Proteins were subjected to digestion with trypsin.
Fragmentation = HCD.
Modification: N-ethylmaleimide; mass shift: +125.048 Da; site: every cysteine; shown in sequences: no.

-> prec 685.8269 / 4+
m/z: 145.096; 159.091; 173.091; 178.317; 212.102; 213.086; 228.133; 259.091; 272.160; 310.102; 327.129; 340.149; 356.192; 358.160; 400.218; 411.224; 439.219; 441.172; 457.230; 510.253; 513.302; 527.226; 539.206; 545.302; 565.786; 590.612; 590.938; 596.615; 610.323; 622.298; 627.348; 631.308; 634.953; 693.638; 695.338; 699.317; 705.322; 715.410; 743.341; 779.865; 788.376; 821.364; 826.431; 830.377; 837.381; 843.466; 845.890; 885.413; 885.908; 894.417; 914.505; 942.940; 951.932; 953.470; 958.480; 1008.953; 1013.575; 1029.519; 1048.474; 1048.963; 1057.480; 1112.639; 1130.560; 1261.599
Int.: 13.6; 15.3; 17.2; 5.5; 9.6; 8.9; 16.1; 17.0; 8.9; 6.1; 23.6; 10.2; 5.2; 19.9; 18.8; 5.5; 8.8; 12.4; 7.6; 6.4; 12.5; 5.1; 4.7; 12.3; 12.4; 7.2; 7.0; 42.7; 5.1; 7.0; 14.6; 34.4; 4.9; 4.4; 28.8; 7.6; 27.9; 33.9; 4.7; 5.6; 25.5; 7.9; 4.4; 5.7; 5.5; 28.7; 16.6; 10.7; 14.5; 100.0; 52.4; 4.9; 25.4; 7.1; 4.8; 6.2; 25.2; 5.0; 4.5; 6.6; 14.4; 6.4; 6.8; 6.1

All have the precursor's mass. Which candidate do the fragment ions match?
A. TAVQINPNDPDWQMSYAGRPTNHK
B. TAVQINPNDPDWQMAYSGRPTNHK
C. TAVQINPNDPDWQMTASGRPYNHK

Which one? C, TAVQINPNDPDWQMTASGRPYNHK.

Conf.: almost certain, 99%
Peak assignments: 958.48 -> y_8, 1029.52 -> y_9, 1130.56 -> y_10, 565.79 -> y_10++, 1261.60 -> y_11, 631.31 -> y_11++, 695.34 -> y_12++, 788.38 -> y_13++, 845.89 -> y_14++, 894.42 -> y_15++, 596.62 -> y_15+++, 951.93 -> y_16++, 634.95 -> y_16+++, 1008.95 -> y_17++, 1057.48 -> y_18++, 705.32 -> y_18+++, 743.34 -> y_19+++, 173.09 -> b_2, 272.16 -> b_3, 400.22 -> b_4, 513.30 -> b_5, 627.35 -> b_6, 953.47 -> b_9, 622.30 -> y_11-H2O++, 779.87 -> y_13-NH3++, 837.38 -> y_14-NH3++, 885.41 -> y_15-H2O++, 885.91 -> y_15-NH3++, 1048.47 -> y_18-H2O++, 1048.96 -> y_18-NH3++, 610.32 -> b_6-NH3, 145.10 -> a_2, 212.10 -> NP internal, 213.09 -> DP internal, 228.13 -> VQ internal, 327.13 -> PND internal, 356.19 -> QIN internal, 441.17 -> NPND internal, 527.23 -> PDWQ internal, 539.21 -> PNDPD internal, 159.09 -> imm(W)
Likely co-fragmented peptide: EEVVAQGIELQR [z=2] - 259.09 -> b_2, 358.16 -> b_3, 457.23 -> b_4, 545.30 -> y_4, 715.41 -> y_6, 826.43 -> b_8, 843.47 -> y_7, 914.51 -> y_8, 1013.58 -> y_9, 1112.64 -> y_10